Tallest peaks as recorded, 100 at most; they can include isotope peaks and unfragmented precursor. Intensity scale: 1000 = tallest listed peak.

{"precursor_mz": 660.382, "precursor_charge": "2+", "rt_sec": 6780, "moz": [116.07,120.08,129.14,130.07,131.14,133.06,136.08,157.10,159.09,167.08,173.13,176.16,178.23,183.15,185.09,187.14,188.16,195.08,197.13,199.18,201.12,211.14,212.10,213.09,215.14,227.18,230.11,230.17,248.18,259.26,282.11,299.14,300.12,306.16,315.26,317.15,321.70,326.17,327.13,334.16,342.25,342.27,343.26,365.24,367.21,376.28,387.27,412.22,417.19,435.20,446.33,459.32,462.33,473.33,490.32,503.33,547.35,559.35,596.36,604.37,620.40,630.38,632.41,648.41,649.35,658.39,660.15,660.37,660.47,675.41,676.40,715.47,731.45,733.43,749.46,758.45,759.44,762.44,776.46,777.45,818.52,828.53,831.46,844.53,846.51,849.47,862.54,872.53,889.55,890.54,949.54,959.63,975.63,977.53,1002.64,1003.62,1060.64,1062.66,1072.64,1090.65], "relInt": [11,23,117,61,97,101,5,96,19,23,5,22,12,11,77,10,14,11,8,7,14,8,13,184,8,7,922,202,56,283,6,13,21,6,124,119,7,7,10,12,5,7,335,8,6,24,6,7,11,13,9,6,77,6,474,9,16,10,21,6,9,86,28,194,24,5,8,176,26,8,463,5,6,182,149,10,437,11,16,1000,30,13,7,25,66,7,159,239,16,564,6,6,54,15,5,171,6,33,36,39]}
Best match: (+229.16)-LFWTLLSPN
Confidence: firm, 99%
Other candidates: none
Modifications: a TMT 6/10/11-plex tag on the N-terminus
Molecular formula: C62[13C]4H99N12[15N]O15
Share of listed intensity explained: 82%
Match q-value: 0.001
From protein: Superoxide dismutase [Mn] (sodA, P54375)
Termini: one end was not made by the enzyme
Residues whose order the peaks leave open: none
Fragment ions:
133.06	y(1)
230.11	y(2)
317.15	y(3)
343.26	b(1)
490.32	b(2)
676.40	b(3)
777.45	b(4)
890.54	b(5)
1003.62	b(6)
1090.65	b(7)
212.10	y(2)-H2O
213.09	y(2)-NH3
299.14	y(3)-H2O
300.12	y(3)-NH3
412.22	y(4)-H2O
658.39	b(3)-H2O
759.44	b(4)-H2O
872.53	b(5)-H2O
1072.64	b(7)-H2O
315.26	a(1)
462.33	a(2)
648.41	a(3)
749.46	a(4)
862.54	a(5)
975.63	a(6)
1062.66	a(7)
157.10	int SP-CO
167.08	int SP-H2O
173.13	int LS-CO
185.09	int SP
187.14	int TL-CO
197.13	int TL-H2O
199.18	int LL-CO
201.12	int LS
215.14	int TL
227.18	int LL
306.16	int FW-CO
334.16	int FW
417.19	int FWT-H2O
435.20	int FWT
120.08	imm. F
159.09	imm. W
230.17	tag ion
129.14	tag reporter
131.14	tag reporter

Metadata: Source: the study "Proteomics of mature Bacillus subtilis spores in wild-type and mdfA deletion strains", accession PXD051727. Sample: Bacillus subtilis PY79. Protease: trypsin. MS instrument: Orbitrap Fusion.